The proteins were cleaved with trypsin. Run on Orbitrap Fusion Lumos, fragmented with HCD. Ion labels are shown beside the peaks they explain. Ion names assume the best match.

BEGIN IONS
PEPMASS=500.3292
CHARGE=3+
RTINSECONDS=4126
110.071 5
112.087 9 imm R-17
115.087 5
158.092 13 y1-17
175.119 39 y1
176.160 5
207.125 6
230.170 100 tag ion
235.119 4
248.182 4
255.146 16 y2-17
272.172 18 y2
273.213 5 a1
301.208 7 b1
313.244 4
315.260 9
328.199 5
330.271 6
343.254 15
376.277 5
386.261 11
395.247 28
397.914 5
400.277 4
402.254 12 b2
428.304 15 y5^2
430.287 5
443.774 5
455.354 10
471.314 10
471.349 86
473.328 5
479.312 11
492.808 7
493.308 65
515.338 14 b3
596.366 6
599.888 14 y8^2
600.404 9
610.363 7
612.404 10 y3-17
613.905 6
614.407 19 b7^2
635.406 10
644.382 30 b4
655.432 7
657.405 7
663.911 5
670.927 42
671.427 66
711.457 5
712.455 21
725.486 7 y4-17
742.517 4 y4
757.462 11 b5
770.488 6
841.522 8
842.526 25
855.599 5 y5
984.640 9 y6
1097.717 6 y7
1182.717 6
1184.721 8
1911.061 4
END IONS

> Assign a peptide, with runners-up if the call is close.
(+229.16)-ATIELLK(+229.16)PR (high, 99%)

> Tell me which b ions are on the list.
b1, b2, b3, b4, b5 and b7.

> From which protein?
Zn-dependent hydrolase (Synpcc7942_0399, Q31R88), residues 184 to 192.

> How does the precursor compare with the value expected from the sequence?
A theoretical m/z of 500.3289 puts the error at +0.6 ppm.